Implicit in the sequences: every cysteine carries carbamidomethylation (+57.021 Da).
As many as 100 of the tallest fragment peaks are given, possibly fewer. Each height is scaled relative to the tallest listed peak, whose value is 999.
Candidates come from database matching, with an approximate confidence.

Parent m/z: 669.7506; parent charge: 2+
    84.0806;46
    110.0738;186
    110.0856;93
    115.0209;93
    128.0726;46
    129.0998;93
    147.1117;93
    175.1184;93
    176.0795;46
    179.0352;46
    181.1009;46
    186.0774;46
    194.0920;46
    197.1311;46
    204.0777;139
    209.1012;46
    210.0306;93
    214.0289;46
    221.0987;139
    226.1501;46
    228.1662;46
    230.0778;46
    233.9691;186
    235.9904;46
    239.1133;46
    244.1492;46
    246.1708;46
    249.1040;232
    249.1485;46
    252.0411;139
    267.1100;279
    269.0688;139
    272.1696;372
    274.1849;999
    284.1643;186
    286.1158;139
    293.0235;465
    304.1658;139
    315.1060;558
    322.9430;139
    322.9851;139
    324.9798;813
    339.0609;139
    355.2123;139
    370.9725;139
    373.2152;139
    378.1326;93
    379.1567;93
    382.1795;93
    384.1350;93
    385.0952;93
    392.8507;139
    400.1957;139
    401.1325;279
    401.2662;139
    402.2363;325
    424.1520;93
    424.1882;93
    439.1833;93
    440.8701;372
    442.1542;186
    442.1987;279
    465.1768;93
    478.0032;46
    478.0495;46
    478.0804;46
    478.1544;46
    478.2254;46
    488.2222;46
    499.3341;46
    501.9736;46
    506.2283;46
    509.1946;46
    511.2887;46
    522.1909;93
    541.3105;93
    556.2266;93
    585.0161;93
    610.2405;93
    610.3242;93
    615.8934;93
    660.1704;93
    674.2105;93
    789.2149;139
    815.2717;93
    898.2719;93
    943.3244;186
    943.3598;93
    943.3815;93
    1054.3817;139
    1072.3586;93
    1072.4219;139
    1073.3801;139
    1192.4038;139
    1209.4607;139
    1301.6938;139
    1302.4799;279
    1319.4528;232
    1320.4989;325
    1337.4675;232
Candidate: EHESCCHDHK (prob. 0.90)
PTMs: only the fixed ones | Formula: C51H75N19O20S2 | Error: -0.8 ppm | Explained intensity: 15% | Cleavages seen: 5 of 9 | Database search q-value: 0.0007 | Observed mass: 1337.487 Da | Residues the ladder does not order: S4-D8
Ion assignments:
147.1117,y1+
284.1643,y2+
943.3598,y7+
1072.4219,y8+
1209.4607,y9+
267.1100,b2+
1192.4038,b9+
129.0998,y1-H2O+
382.1795,y3-NH3+
1054.3817,y8-H2O+
249.1040,b2-H2O+
378.1326,b3-H2O+
465.1768,b4-H2O+
239.1133,a2+
84.0806,K-NH3 immonium
110.0738,H immonium

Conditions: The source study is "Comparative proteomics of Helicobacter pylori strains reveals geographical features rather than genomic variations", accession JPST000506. Experimental condition: organism: Helicobacter pylori. Peptides were generated by digestion with trypsin.